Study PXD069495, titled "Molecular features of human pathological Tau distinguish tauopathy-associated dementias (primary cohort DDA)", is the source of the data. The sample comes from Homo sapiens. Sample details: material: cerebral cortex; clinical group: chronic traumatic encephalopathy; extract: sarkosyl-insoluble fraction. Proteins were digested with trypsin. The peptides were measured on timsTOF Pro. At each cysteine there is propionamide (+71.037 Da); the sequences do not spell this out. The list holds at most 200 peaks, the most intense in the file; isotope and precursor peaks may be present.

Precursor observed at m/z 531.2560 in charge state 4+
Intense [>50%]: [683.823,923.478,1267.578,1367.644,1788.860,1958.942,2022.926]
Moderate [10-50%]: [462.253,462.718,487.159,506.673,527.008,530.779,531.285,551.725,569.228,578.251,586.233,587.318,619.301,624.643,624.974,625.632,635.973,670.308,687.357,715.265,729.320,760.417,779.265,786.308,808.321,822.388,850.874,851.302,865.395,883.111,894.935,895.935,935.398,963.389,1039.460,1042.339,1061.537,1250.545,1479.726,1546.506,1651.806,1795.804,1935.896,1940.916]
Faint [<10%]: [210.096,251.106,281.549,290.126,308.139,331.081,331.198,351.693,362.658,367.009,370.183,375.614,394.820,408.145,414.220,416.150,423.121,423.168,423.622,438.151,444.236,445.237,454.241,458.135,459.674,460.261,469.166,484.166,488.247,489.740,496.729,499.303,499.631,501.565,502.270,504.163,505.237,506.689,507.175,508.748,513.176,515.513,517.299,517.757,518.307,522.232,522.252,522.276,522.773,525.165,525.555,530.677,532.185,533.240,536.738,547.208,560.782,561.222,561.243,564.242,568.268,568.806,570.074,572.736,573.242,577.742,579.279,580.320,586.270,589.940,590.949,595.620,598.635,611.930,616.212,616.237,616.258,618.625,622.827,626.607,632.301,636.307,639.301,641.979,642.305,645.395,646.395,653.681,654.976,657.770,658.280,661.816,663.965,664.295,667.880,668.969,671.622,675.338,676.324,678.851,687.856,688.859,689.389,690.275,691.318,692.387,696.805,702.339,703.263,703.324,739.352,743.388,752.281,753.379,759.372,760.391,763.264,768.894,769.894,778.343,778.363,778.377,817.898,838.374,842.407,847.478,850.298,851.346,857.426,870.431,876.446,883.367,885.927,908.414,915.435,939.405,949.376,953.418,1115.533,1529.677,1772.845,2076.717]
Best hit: VSM[Oxidation]HDYEALHYDKEQLK
Est. probability: 0.99
Also possible: none
Mods: oxidation on M3
Theoretical neutral mass: 2120.9837 Da
Mass error: +5.3 ppm
Explained intensity: 27%
Cleavages seen: 11 of 16
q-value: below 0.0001
Explained peaks: y4+ 517.299, y5+ +K 645.395, y6+ +D 760.417, y7+ +Y 923.478, y7++ 462.253, y9++ +LH 587.318, y11++ +EA 687.357, y12++ +Y 768.894, y13+ +D 1651.806, y14+ +H 1788.860, y14++ 894.935, y15+ +M[Oxidation] 1935.896, y16+ +S 2022.926, b5+ 586.233, b8+ +YEA 949.376, y6-NH3+ 743.388, y11-NH3++ 678.851, y13-NH3++ 817.898, y14-H2O++ 885.927, y16-CH4SO+ 1958.942, b5-CH4SO+ 522.232, int. SM[Oxidation]HD 487.159, y4+ isotope 518.307, y5+ isotope 646.395, y11++ isotope 687.856